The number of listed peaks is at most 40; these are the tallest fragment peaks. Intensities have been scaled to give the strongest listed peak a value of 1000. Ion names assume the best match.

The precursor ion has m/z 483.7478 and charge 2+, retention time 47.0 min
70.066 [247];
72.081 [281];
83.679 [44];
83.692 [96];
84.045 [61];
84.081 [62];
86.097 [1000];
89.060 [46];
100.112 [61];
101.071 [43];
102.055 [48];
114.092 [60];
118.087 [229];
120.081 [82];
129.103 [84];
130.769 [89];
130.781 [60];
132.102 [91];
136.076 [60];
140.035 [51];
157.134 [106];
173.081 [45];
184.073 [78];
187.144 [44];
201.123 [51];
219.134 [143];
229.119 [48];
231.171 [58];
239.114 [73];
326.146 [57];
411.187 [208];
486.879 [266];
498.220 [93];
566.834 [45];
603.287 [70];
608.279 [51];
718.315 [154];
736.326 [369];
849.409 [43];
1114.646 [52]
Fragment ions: 118.09 is y1+, 231.17 is y2+, 239.11 is b2+, 326.15 is b3+, 736.33 is b7+, 849.41 is b8+, 603.29 is b6-H2O+, 718.32 is b7-H2O+, 201.12 is internal DL-CO, 229.12 is internal DL, 411.19 is internal PPTD, 70.07 is imm P, 72.08 is imm V, 86.10 is imm L/I
Best candidate: THSPPTDLV (almost certain, 99%)
Bonds covered: 4 of 8; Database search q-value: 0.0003; Protein: Prelamin-A/C (LMNA, P02545); Position in protein: 505-513; Protein's organism: Homo sapiens; Precursor neutral mass: 965.481 Da; Residues the ladder does not order: T1-H2, P4-D7

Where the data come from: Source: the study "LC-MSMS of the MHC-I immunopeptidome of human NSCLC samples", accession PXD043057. Derived from Homo sapiens. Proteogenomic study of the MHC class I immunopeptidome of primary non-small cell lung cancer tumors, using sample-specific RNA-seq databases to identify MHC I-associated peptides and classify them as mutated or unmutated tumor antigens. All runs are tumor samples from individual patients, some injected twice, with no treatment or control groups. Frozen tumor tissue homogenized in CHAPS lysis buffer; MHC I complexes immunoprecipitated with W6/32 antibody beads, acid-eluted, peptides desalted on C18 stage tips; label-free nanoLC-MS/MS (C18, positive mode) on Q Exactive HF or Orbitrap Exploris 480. Sample details: material: lung tumor tissue; clinical group: non-small cell lung carcinoma; extract: MHC class I immunoprecipitation (W6/32), eluted peptides. Peptides analyzed as is, no protease digest.